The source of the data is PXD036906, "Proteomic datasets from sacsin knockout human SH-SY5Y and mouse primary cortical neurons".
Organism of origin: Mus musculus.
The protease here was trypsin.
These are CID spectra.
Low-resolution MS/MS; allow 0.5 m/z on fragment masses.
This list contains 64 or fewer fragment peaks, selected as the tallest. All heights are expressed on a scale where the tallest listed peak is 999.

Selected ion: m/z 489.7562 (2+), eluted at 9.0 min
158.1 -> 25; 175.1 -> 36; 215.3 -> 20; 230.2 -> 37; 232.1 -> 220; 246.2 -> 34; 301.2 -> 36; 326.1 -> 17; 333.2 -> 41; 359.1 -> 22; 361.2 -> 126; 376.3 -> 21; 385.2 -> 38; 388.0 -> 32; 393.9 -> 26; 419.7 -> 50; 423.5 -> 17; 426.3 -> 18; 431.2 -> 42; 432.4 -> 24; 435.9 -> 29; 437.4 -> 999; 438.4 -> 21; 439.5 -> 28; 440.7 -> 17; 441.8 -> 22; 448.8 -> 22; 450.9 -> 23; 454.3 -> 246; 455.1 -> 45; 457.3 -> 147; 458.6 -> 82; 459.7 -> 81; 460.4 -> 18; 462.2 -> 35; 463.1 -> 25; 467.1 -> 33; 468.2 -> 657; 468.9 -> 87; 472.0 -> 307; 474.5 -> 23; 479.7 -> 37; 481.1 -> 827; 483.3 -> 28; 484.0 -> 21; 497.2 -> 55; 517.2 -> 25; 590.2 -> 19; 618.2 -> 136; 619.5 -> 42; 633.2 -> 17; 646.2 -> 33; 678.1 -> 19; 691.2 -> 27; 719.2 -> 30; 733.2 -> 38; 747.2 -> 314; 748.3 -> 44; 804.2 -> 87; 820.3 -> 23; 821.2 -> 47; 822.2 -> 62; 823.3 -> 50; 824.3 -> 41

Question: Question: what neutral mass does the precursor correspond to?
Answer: Using (m/z − 1.00728) × 2, the mass is 977.498 Da.

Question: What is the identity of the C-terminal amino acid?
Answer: Arginine, written R.

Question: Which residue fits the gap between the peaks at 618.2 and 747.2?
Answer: With a residue mass of 129.0, glutamate (E) matches the gap of 129.0.

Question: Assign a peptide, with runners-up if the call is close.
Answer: (+229.16)-ASTEEGR
Chance of being right: 90%

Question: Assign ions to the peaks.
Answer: y1 (175.1), y2 (232.1), y3 (361.2), b1 (301.2), b2 (388.0), b4 (618.2), b5 (747.2), b6 (804.2), a5 (719.2), b5 isotope (748.3)

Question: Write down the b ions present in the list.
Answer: b1, b2, b4, b5 and b6.

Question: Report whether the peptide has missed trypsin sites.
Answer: None present.